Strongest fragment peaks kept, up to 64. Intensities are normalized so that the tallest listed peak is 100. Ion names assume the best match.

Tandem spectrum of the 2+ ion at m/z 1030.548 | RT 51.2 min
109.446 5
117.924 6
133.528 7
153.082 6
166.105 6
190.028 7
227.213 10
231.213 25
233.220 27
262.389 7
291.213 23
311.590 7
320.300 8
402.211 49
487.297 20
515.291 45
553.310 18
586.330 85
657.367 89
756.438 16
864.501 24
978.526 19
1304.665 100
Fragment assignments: y1 = 291.21 | y3 = 553.31 | y6 = 864.50 | y7 = 978.53 | y10 = 1304.67 | b3 = 402.21 | b4 = 515.29 | b5 = 586.33 | b6 = 657.37 | b7 = 756.44 | a4 = 487.30
Possible sequences:
1. [+144.1021]-DAALAAVPNDNPTIFDK[+144.1021] | confident, 99%
Mods: an iTRAQ 4-plex tag on the N-terminus and an iTRAQ 4-plex tag on K17 | Chemical formula: C86[13C]6H146N22[15N]2O29 | Explained intensity: 80% | Bond coverage: 9 of 16 | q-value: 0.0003 | Neutral mass: 2059.081 Da | Stretches of unproven order: D1-A3, P8-D10, P12-I14, F15-D16

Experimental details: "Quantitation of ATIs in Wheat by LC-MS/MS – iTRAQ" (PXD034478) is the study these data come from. Species listed for the study: Triticum aestivum and Triticum turgidum subsp. durum. Recorded for this sample: material: wholemeal flour (grain); extract: total extractable protein (50% 1-propanol, Tris-HCl, DTT), tryptic peptides; itraq mix: control cultivar (114, 116) and ATI-silenced line (115, 117). Proteins were subjected to digestion with trypsin. The peptides were measured on Q Exactive HF.